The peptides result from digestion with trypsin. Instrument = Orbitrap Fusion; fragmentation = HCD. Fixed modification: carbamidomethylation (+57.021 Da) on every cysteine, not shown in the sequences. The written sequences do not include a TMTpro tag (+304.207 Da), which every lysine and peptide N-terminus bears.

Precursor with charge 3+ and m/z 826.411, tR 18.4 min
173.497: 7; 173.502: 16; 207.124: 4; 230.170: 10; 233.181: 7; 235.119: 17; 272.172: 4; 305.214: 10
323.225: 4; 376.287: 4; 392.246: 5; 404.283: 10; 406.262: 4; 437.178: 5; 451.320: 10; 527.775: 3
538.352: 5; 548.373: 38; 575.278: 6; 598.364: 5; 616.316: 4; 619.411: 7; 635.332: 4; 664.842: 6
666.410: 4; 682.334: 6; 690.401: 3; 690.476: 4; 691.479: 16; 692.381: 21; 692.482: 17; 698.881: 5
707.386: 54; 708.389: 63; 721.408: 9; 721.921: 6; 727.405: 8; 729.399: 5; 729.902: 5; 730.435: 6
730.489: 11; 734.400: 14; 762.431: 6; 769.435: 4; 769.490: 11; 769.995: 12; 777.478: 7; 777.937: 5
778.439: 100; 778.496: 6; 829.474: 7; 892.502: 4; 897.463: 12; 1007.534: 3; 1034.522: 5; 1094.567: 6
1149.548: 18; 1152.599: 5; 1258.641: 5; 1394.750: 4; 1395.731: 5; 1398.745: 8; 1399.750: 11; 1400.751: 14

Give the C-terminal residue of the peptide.
That is lysine (K).

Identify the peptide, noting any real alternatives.
SEGGVYHDPHSDDGTAPK (secure, 99%)

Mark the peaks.
y1 (451.320) | y2 (548.373) | y3 (619.411) | y5 (777.478) | y6 (892.502) | y7 (1007.534) | y8 (1094.567) | y9++ (616.316) | y10++ (664.842) | b1 (392.246) | b4 (635.332) | b5 (734.400) | b6 (897.463) | b7 (1034.522) | b8 (1149.548) | b8++ (575.278) | internal-DPHS (437.178) | whole tag (305.214)